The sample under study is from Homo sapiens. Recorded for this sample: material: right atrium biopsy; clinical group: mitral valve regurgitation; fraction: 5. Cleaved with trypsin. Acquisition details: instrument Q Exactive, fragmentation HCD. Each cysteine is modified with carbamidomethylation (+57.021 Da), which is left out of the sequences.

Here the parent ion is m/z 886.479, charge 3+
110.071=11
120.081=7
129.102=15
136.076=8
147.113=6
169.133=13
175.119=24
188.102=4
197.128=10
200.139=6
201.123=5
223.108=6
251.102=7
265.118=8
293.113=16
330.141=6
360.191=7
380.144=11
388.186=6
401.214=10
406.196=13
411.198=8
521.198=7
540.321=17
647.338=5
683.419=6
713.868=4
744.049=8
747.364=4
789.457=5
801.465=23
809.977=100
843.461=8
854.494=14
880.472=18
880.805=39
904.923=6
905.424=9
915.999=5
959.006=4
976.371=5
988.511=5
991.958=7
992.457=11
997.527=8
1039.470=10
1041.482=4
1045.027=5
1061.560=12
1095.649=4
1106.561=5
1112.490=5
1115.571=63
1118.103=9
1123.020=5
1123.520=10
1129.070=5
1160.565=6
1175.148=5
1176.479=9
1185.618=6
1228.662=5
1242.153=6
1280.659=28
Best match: EYLLQYNDPNRRGLIENPALLR
Estimated probability: 90%
Modified residues: none
Calculated mass: 2656.4085 Da
Share of listed intensity explained: 48%
Source protein: NADH dehydrogenase [ubiquinone] 1 beta subcomplex subunit 4 (NDUFB4, O95168)
Protein positions: 46-67
Organism: Homo sapiens
Measured neutral mass: 2656.415 Da
Identified fragments: 175.119 is y1, 683.419 is y6, 1095.649 is y10, 809.977 is y14^2+, 843.461 is y21^3+, 293.113 is b2, 406.196 is b3, 647.338 is b5, 1039.470 is b8, 1045.027 is b17^2+, 1129.070 is b19^2+, 1185.618 is b20^2+, 1242.153 is b21^2+, 801.465 is y14-NH3^2+, 915.999 is y16-NH3^2+, 997.527 is y17-NH3^2+, 1061.560 is y18-NH3^2+, 1118.103 is y19-NH3^2+, 388.186 is b3-H2O, 265.118 is a2, 880.472 is precursor-H2O^3+, 880.805 is precursor-NH3^3+, 521.198 is int(QYND), 136.076 is immonium Y